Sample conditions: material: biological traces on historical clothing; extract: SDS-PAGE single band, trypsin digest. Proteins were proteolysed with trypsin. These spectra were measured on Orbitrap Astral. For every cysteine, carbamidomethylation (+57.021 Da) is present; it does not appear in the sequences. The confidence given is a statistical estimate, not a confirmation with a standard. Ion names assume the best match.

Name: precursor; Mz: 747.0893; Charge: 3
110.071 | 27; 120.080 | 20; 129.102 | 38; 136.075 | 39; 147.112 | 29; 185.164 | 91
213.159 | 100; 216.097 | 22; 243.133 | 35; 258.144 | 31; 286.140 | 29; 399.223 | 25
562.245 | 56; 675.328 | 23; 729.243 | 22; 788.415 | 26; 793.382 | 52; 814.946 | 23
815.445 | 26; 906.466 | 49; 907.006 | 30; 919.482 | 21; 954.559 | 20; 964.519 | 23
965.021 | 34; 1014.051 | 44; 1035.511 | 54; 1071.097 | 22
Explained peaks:
m/z 147.112: y1 +K
m/z 562.245: y5
m/z 675.328: y6 +L
m/z 788.415: y7 +L
m/z 814.946: y15^2
m/z 907.006: y17^2 +AL
m/z 964.519: y18^2 +D
m/z 1014.051: y19^2 +V
m/z 213.159: b2 +VL
m/z 129.102: y1-18
m/z 258.144: y2-17
m/z 185.164: a2
m/z 286.140: int(VDA)
m/z 399.223: int(LVDA)
m/z 815.445: y15^2 M+1
m/z 965.021: y18^2 M+1
Sequence: VLVDALGLKEDKGLLLGDDQK 0.90
PTMs: none | Elemental formula: C99H171N25O33 | Monoisotopic mass: 2238.2471 Da | Mass error: -0.5 ppm | Backbone bonds with an ion: 8 of 20 | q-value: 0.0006 | Residues whose order the peaks leave open: V1-L2, A5-L6, G7-L14, G17-Q20